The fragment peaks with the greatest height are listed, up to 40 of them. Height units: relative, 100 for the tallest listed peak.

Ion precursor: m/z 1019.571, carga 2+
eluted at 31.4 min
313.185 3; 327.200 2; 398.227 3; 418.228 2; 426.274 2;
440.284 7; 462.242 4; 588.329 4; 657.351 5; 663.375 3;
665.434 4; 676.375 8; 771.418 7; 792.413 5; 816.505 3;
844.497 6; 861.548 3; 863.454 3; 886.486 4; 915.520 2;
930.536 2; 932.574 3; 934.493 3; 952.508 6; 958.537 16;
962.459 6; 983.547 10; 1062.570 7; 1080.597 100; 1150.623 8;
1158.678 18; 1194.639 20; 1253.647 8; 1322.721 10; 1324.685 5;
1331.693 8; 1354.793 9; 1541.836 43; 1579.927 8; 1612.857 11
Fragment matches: 313.19 (b4), 327.20 (int(AAAL)), 418.23 (y4), 426.27 (b5), 462.24 (int(PLHN)), 588.33 (y6), 657.35 (y13-H2O++), 771.42 (y15++), 816.51 (a9), 844.50 (b9), 886.49 (y9), 958.54 (b10), 983.55 (y10), 1062.57 (y11-H2O), 1080.60 (y11), 1194.64 (y12), 1331.69 (y13), 1541.84 (y15), 1612.86 (y16)
Interpretation: VAAALAPLHNPPGLQGIEAAK
Probability correct: 99%
Could also be: none in contention
Modifications: none
Theoretical neutral mass: 2037.1371 Da
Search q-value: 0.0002
Protein match: Probable acetate kinase (PPAR00522_LOCUS19293, A0A7S0VF08)
Observed mass: 2037.127 Da
Order not fixed by the main ion series: V1-A4, P7-L8, G13-Q15, G16-I17, E18-K21

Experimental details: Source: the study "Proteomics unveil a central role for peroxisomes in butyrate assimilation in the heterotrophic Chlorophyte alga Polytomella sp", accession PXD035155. In terms of species, the sample is from Polytomella sp. SAG 198.80. The sample: strain: SAG 198.80; material: cells; medium: HAP medium with acetate (1 gC/L); time: exponential growth phase. The proteins underwent trypsin digestion. Spectrometer: Q Exactive HF.